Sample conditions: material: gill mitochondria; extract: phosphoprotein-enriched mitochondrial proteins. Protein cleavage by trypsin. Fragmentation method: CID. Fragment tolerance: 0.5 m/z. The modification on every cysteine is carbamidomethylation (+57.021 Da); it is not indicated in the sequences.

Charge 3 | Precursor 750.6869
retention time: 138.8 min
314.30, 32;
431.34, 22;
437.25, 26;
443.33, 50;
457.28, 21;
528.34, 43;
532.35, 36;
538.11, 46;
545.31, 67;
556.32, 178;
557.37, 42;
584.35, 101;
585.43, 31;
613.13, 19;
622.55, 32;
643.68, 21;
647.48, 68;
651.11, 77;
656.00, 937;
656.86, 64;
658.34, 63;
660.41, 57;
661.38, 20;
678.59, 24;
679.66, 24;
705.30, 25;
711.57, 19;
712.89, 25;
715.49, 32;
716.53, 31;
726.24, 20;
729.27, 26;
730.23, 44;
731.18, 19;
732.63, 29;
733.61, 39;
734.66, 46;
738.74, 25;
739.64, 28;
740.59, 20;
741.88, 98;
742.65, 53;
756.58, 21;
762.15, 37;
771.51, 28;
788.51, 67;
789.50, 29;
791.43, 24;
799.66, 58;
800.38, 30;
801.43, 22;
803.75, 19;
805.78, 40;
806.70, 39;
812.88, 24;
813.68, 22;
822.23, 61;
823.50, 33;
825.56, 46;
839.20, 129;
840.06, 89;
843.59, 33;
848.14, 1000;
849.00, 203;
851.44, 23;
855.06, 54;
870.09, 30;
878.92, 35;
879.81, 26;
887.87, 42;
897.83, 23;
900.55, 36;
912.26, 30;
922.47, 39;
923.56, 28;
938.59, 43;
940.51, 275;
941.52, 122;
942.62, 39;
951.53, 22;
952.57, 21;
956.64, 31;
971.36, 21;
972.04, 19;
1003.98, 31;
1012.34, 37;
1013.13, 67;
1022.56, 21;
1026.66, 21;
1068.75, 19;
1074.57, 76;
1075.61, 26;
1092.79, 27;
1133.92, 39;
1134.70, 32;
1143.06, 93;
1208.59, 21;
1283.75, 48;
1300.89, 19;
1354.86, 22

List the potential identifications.
LLDDVPTWPDFYQQNENR
Confidence: confident

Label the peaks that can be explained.
848.14 y13++ | 656.00 y10++ | 940.51 b8 | 556.32 b5 | 839.20 y13-H2O++ | 941.52 b8 iso1 | 788.51 y6 | 660.41 y5 | 557.37 b5 iso1 | 532.35 y4 | 314.30 a3 | 789.50 y6 iso1 | 951.53 y7 | 457.28 b4 | 661.38 y5 iso1

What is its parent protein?
Macro domain-containing protein (A0A8W8I2N7), residues 68 to 85.

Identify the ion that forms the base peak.
The ion y13++ accounts for m/z 848.14: the last 13 residues (PTWPDFYQQNENR), charge 2+.

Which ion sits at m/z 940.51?
m/z 940.51 is due to b8, that is, the first 8 residues (LLDDVPTW), charge 1+.